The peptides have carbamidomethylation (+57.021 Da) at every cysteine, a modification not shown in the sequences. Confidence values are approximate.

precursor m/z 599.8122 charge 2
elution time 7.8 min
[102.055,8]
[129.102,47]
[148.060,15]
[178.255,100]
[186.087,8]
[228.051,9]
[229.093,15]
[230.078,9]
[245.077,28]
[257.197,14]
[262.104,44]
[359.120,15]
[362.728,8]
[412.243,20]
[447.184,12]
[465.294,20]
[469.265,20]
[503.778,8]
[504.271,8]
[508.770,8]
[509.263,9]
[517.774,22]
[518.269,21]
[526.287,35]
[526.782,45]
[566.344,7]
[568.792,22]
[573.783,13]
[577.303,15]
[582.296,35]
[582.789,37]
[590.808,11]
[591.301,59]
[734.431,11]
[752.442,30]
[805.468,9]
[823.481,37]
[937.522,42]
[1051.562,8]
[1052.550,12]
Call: KKAHTSVANNE
Probability correct: 99%
Not ruled out: n/a
Modified residues: none
Theoretical neutral mass: 1197.6102 Da
Bonds covered: 7 of 10
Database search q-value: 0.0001
Organism: Homo sapiens
Order not shown by the fragments: A3-H4, S6-V7
Peak assignments:
- imm E, 102.055
- y1, 148.060
- AN internal, 186.087
- NN internal, 229.093
- y2-17, 245.077
- b2, 257.197
- y2, 262.104
- y3-17, 359.120
- b8^2+, 412.243
- y4, 447.184
- b4, 465.294
- b9^2+, 469.265
- b10-17^2+, 517.774
- b10^2+, 526.287
- b5, 566.344
- prec-18^2+, 590.808
- prec-17^2+, 591.301
- b7-18, 734.431
- b7, 752.442
- b8-18, 805.468
- b8, 823.481
- b9, 937.522
- b10, 1051.562

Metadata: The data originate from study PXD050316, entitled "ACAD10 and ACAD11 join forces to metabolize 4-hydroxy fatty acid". Material from Homo sapiens was analysed. Sample conditions: material: cell lysate affinity pull-down; extract: anti-HA pull-down. Proteins were proteolysed with Glu-C. Acquired on Orbitrap Fusion Lumos with HCD.